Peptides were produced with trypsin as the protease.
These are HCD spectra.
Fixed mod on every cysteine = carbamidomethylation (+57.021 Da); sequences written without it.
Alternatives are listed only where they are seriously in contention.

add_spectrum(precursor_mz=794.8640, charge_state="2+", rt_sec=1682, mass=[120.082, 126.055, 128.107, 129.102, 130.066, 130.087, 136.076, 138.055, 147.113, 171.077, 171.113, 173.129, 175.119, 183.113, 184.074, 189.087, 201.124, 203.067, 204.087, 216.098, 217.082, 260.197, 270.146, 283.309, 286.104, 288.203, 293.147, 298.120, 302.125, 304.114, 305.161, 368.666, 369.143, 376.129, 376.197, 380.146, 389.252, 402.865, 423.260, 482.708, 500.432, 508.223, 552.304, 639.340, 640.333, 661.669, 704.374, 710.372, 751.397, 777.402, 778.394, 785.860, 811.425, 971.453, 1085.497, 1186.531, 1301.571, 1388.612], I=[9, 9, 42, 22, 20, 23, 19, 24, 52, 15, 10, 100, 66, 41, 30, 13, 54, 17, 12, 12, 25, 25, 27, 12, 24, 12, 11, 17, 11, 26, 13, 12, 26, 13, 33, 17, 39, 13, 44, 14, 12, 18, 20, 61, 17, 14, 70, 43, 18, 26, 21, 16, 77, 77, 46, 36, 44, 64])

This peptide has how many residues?
The peptide has 14 residues.

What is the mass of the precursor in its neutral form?
The neutral mass is 1587.713 Da, from (m/z − 1.00728) × 2.

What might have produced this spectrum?
VTSDTNCTASEYLK
Posterior probability: 99%

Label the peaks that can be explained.
  147.11 y1
  260.20 y2
  423.26 y3
  552.30 y4
  639.34 y5
  710.37 y6
  811.43 y7
  971.45 y8
  1085.50 y9
  1186.53 y10
  1301.57 y11
  1388.61 y12
  201.12 b2
  129.10 y1-18
  130.09 y1-17
  183.11 b2-18
  270.15 b3-18
  173.13 a2
  785.86 precursor-18(2+)
  171.08 internal-TS-18
  189.09 internal-TS
  203.07 internal-SD
  216.10 internal-TN
  217.08 internal-DT
  286.10 internal-TSD-18
  304.11 internal-TSD
  376.13 internal-TNC
  380.15 internal-SEY
  136.08 immonium Y

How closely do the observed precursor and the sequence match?
Taking 794.8616 as the calculated m/z, the error equals +3.0 ppm.